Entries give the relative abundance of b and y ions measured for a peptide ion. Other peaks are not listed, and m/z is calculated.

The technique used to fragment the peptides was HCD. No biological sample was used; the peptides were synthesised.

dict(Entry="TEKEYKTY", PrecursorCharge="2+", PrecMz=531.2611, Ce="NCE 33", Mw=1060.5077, x=[182.081, 231.098, 283.129, 359.193, 390.200, 411.224, 416.216, 440.724, 480.737, 488.235, 574.287, 651.298, 703.330, 779.393, 831.425, 880.441, 960.467], I=[98, 69, 100, 16, 13, 38, 87, 54, 20, 59, 38, 46, 54, 33, 100, 15, 10], assignment=["y1", "b2", "y2", "b3", "b6++", "y3", "y6++", "b7++", "y7++", "b4", "y4", "b5", "y5", "b6", "y6", "b7", "y7"])

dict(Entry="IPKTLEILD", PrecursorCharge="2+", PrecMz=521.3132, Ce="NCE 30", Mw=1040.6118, x=[134.045, 211.144, 247.129, 339.239, 341.710, 360.213, 398.252, 440.287, 454.794, 464.771, 553.371, 682.413, 795.497, 831.482, 908.582, 928.535], I=[11, 5, 34, 2, 5, 2, 24, 2, 4, 14, 3, 52, 100, 5, 5, 21], assignment=["y1", "b2", "y2", "b3", "b6++", "y3", "b7++", "b4", "b8++", "y8++", "b5", "b6", "b7", "y7", "b8", "y8"])

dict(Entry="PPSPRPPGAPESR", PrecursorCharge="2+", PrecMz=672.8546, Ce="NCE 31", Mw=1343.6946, x=[175.119, 195.113, 262.151, 282.145, 391.194, 405.709, 488.246, 532.286, 535.299, 542.283, 575.802, 585.799, 624.328, 713.358, 810.410, 857.463, 954.516, 1083.558, 1170.590], I=[17, 2, 100, 4, 17, 7, 4, 13, 17, 3, 21, 3, 11, 3, 35, 5, 17, 75, 3], assignment=["y1", "b2", "y2", "b3", "y3", "y8++", "y4", "y10++", "b5", "b11++", "y11++", "b12++", "y12++", "y7", "y8", "b9", "b10", "b11", "b12"])

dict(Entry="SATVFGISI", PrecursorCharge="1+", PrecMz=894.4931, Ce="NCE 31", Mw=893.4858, x=[159.076, 219.134, 260.124, 359.193, 506.261, 536.308, 563.282, 676.366], I=[17, 66, 100, 66, 26, 47, 66, 17], assignment=["b2", "y2", "b3", "b4", "b5", "y5", "b6", "b7"])

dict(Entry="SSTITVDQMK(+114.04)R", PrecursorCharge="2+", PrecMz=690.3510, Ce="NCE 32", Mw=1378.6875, x=[175.071, 175.119, 276.119, 389.203, 417.257, 445.729, 490.251, 496.253, 548.297, 552.795, 603.319, 676.356, 791.383, 890.451, 991.499, 1104.583, 1205.631], I=[2, 9, 10, 2, 5, 1, 4, 4, 7, 1, 1, 20, 53, 43, 100, 15, 5], assignment=["b2", "y1", "b3", "b4", "y2", "y6++", "b5", "y7++", "y3", "y8++", "y9++", "y4", "y5", "y6", "y7", "y8", "y9"])

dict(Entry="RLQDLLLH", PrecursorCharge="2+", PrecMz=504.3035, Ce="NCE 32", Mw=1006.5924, x=[156.077, 269.161, 313.685, 382.245, 495.329, 513.278, 626.362, 739.446, 852.530], I=[100, 17, 1, 1, 3, 25, 22, 46, 54], assignment=["y1", "y2", "b5++", "y3", "y4", "b4", "b5", "b6", "b7"])

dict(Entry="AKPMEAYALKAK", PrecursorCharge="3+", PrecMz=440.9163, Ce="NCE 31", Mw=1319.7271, x=[147.113, 200.139, 218.150, 230.168, 265.687, 279.141, 314.660, 346.245, 347.218, 382.737, 428.233, 447.258, 459.329, 488.252, 512.778, 530.366, 552.299, 557.275, 561.305, 625.352, 628.312, 693.429, 764.466, 791.376, 862.413, 893.509, 975.497, 1024.550], I=[16, 51, 35, 4, 7, 2, 1, 34, 7, 3, 2, 3, 40, 4, 12, 60, 7, 10, 100, 2, 13, 30, 28, 4, 1, 48, 3, 28], assignment=["y1", "b2", "y2", "y4++", "y5++", "b5++", "b6++", "y3", "y6++", "y7++", "b4", "y8++", "y4", "b9++", "y9++", "y5", "b10++", "b5", "y10++", "y11++", "b6", "y6", "y7", "b7", "b8", "y8", "b9", "y9"])

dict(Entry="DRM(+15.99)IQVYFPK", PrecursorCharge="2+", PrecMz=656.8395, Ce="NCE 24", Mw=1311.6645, x=[244.166, 391.234, 599.326, 922.445, 1069.514], I=[100, 14, 71, 29, 100], assignment=["y2", "y3", "y9++", "b7", "b8"])

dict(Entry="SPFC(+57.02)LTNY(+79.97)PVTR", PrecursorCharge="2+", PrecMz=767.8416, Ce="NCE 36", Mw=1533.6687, x=[175.119, 185.092, 276.167, 332.160, 375.235, 472.288, 492.191, 715.317, 829.360, 930.408, 1043.492, 1203.523, 1350.591], I=[29, 43, 17, 24, 2, 42, 15, 19, 42, 100, 54, 29, 21], assignment=["y1", "b2", "y2", "b3", "y3", "y4", "b4", "y5", "y6", "y7", "y8", "y9", "y10"])

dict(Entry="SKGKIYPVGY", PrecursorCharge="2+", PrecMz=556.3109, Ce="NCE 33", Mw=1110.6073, x=[182.081, 216.134, 239.103, 273.156, 338.171, 339.203, 387.729, 401.251, 435.224, 437.263, 512.795, 514.335, 598.287, 677.398, 774.451, 873.519, 896.488, 930.541], I=[100, 25, 90, 2, 7, 4, 32, 15, 53, 17, 6, 17, 21, 58, 7, 55, 50, 19], assignment=["y1", "b2", "y2", "b3", "y3", "b6++", "b7++", "b4", "y4", "b8++", "y9++", "b5", "y5", "b6", "b7", "b8", "y8", "b9"])

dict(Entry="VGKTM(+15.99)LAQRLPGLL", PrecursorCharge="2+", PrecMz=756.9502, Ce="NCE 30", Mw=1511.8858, x=[132.102, 245.186, 285.192, 302.207, 386.240, 399.260, 501.282, 512.344, 533.275, 557.824, 606.350, 634.861, 646.359, 668.445, 678.905, 691.403, 707.416, 717.396, 796.504, 845.455, 867.541, 980.625, 1001.556, 1114.640, 1127.661, 1228.708], I=[3, 13, 26, 6, 32, 100, 10, 13, 10, 16, 6, 23, 13, 29, 26, 35, 19, 10, 29, 3, 58, 29, 13, 35, 16, 23], assignment=["y1", "y2", "b3", "y3", "b4", "y4", "b9++", "y5", "b5", "b10++", "b11++", "b12++", "b6", "y6", "y12++", "b13++", "y13++", "b7", "y7", "b8", "y8", "y9", "b9", "b10", "y10", "y11"])

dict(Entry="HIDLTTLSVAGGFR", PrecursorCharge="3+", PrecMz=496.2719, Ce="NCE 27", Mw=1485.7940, x=[175.119, 251.150, 254.137, 303.672, 341.182, 347.188, 366.177, 379.209, 397.724, 403.730, 436.230, 441.240, 479.261, 507.267, 526.293, 580.309, 606.336, 681.357, 693.368, 794.441, 806.452, 881.473], I=[4, 6, 2, 2, 1, 2, 3, 7, 3, 2, 67, 11, 7, 100, 1, 10, 25, 26, 41, 9, 3, 14], assignment=["y1", "b2", "y5++", "y6++", "b6++", "y7++", "b3", "y3", "b7++", "y8++", "y4", "b8++", "b4", "y5", "b10++", "b5", "y6", "b6", "y7", "b7", "y8", "b8"])

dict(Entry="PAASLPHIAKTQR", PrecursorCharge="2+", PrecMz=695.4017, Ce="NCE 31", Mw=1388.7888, x=[169.097, 175.119, 240.134, 327.166, 404.225, 440.250, 475.780, 532.320, 537.303, 575.838, 603.357, 611.357, 646.875, 674.362, 716.441, 787.446, 853.500, 950.553, 1063.637, 1150.669, 1221.706], I=[10, 14, 16, 19, 5, 14, 22, 11, 2, 4, 15, 16, 8, 4, 10, 3, 6, 100, 5, 4, 4], assignment=["b2", "y1", "b3", "b4", "y3", "b5", "y8++", "y4", "b6", "y10++", "y5", "y11++", "y12++", "b7", "y6", "b8", "y7", "y8", "y9", "y10", "y11"])

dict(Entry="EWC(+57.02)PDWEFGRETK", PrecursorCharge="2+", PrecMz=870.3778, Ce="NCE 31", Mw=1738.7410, x=[147.113, 248.160, 316.129, 377.203, 476.160, 526.762, 533.304, 584.275, 590.326, 632.801, 688.240, 712.817, 737.394, 805.856, 866.437, 874.319, 1052.516, 1167.543, 1264.596, 1363.552, 1424.626, 1492.595, 1593.643], I=[5, 12, 30, 2, 19, 6, 3, 3, 16, 29, 4, 44, 27, 4, 22, 1, 40, 9, 100, 1, 15, 2, 1], assignment=["y1", "y2", "b2", "y3", "b3", "y8++", "y4", "y9++", "y5", "y10++", "b5", "y11++", "y6", "y12++", "y7", "b6", "y8", "y9", "y10", "b10", "y11", "b11", "b12"])